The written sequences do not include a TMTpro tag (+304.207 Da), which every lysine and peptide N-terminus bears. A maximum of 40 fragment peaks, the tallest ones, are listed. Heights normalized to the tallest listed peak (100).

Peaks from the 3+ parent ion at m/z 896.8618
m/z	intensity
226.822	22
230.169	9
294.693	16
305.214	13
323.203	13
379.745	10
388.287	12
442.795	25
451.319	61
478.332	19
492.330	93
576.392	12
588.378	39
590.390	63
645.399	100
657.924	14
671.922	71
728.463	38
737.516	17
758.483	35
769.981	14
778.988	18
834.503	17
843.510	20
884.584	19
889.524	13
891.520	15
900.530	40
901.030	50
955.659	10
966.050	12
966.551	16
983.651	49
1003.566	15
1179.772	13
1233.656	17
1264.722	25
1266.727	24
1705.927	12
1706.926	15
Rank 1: KFVPVYITENMIGHK (0.99)
PTMs: only the fixed ones
Precursor mass error: -0.7 ppm
Share of listed intensity explained: 87%
Backbone bonds with an ion: 13 of 14
Protein match: Small ribosomal subunit protein uS19 (rpsS, Q6MJ18)
Protein positions: 56-70
Observed mass: 2687.564 Da
Order not fixed by the main ion series: P4-V5
Matched peaks:
- 451.319: y1
- 588.378: y2
- 294.693: y2^2+
- 645.399: y3
- 323.203: y3^2+
- 758.483: y4
- 379.745: y4^2+
- 889.524: y5
- 1003.566: y6
- 1233.656: y8
- 1705.927: y12
- 737.516: b1
- 884.584: b2
- 442.795: b2^2+
- 983.651: b3
- 492.330: b3^2+
- 1179.772: b5
- 590.390: b5^2+
- 671.922: b6^2+
- 728.463: b7^2+
- 778.988: b8^2+
- 843.510: b9^2+
- 900.530: b10^2+
- 966.050: b11^2+
- 769.981: b8-18^2+
- 834.503: b9-18^2+
- 891.520: b10-18^2+
- 955.659: a3
- 305.214: tag ion
- 901.030: b10^2+ isotope
- 966.551: b11^2+ isotope
- 1706.926: y12 isotope

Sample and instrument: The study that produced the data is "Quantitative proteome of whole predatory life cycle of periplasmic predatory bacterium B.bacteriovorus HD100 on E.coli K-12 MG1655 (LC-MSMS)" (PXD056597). Organism: Bdellovibrio bacteriovorus HD100. Sample details: strain: HD100 and K-12 MG1655; material: cell pellet; genotype: wild type; medium: Ca/HEPES buffer. Proteolysis: trypsin. Instrument for these spectra: Orbitrap Fusion Lumos.